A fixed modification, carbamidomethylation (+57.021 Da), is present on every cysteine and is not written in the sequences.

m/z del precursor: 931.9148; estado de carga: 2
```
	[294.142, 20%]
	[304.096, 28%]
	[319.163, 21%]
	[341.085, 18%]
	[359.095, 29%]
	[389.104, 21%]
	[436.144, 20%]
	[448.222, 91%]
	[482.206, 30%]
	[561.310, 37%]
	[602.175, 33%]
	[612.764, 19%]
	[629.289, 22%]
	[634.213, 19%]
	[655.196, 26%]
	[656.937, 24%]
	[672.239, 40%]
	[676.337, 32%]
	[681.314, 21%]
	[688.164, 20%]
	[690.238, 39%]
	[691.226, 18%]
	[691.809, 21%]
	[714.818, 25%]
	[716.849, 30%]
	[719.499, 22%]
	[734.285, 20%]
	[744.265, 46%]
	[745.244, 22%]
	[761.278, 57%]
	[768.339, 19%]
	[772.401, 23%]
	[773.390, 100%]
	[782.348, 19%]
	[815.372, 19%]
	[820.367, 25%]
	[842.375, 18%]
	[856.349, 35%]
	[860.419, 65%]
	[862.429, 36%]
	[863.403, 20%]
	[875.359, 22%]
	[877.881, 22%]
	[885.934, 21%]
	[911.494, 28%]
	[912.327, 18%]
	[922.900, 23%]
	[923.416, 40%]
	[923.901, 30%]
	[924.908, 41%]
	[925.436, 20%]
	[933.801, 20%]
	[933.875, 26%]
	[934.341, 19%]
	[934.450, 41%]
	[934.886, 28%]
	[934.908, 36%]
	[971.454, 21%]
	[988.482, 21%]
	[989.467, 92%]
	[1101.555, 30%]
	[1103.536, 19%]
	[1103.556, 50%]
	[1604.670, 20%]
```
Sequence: ESCGGQAAIESPN[Deamidated]LCLR
Certainty: 90%
Modifications: deamidation on N13
Mass error: -7.9 ppm
Share of listed intensity explained: 37%
Bond coverage: 8 of 16
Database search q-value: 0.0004
Residues whose order the peaks leave open: E1-A7, C15-R17
Peak labels:
y3 +CLR 448.222
y4 +L 561.310
y5 +N[Deamidated] 676.337
y6 +P 773.390
y7 +S 860.419
y8 +E 989.467
b7 690.238
b8 +A 761.278
y8-H2O 971.454
y15-NH3 2+ 815.372
b3-H2O 359.095
b6-NH3 602.175
b7-H2O 672.239
b9-H2O 856.349
precursor-H2O 2+ 922.900

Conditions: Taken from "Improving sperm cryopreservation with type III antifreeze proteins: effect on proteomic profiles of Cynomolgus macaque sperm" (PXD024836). Experimental condition: organism: Macaca fascicularis; material: sperm. Digested with trypsin. Which instrument? timsTOF Pro.